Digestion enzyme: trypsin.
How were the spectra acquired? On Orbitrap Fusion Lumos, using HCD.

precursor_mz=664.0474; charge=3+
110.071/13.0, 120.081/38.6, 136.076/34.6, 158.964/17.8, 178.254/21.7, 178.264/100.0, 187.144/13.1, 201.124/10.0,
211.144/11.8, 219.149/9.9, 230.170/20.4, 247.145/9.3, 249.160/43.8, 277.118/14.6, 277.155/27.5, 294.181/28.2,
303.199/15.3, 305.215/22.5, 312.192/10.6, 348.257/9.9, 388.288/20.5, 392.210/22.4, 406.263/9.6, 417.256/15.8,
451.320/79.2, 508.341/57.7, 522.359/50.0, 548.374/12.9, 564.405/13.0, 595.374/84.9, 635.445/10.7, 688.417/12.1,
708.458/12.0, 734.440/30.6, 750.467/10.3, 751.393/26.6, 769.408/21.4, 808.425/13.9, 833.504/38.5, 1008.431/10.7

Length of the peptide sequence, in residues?
Length: 12 residues.

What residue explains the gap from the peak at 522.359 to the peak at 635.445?
With a residue mass of 113.084, leucine or isoleucine (L/I) matches the gap of 113.086.

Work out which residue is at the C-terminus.
K (lysine).

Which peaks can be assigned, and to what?
Imm-F 120.081, tag ion 305.215, b1 406.263, y1 451.320, y2 522.359, y3 635.445, b4 734.440, y4 750.467, b5 833.504

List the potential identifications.
(tmtpro)-TISQVFEMDIAK(tmtpro)
Chance of being right: 99%
Alternatives: none in contention